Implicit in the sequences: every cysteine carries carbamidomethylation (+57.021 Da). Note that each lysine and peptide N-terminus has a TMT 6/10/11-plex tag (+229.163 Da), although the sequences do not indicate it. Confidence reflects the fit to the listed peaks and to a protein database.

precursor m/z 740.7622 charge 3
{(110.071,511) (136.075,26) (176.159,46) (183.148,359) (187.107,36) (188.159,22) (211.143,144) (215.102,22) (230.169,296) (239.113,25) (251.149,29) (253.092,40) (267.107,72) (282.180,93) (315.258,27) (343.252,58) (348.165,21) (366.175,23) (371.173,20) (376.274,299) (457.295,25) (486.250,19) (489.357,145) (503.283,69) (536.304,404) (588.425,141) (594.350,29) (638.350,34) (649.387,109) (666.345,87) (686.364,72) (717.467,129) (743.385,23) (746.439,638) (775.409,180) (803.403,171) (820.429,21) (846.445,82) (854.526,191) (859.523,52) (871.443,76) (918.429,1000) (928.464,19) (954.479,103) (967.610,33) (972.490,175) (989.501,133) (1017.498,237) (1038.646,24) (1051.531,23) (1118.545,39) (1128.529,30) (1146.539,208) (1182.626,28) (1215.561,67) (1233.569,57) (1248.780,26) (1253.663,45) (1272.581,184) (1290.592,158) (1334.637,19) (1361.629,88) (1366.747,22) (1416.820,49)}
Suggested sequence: LNGGDGQTPIAIHEVIK, confident
Theoretical neutral mass: 2219.2680 Da; Bonds covered: 13 of 16; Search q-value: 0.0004; Protein's organism: Nematostella vectensis; Precursor neutral mass: 2219.265 Da; Order not fixed by the main ion series: G3-D5, P9-I10
Labelled peaks: y1 (376.27) | y2 (489.36) | y3 (588.43) | y4 (717.47) | y5 (854.53) | y6 (967.61) | y7 (1038.65) | y9 (1248.78) | b1 (343.25) | b2 (457.30) | b5 (686.36) | b6 (743.39) | b7 (871.44) | b8 (972.49) | b10 (1182.63) | b11 (1253.66) | b12 (1366.75) | b8-H2O (954.48) | b9-H2O (1051.53) | a1 (315.26) | internal PIA (282.18) | internal HEV-H2O (348.17) | internal HEV (366.18) | immonium H (110.07) | intact tag (230.17)

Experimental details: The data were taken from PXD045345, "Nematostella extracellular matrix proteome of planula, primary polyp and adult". Sample organism: Nematostella vectensis. Conditions of this sample: material: decellularized mesoglea (extracellular matrix). The digesting enzyme was trypsin. Note that the instrument was Q Exactive.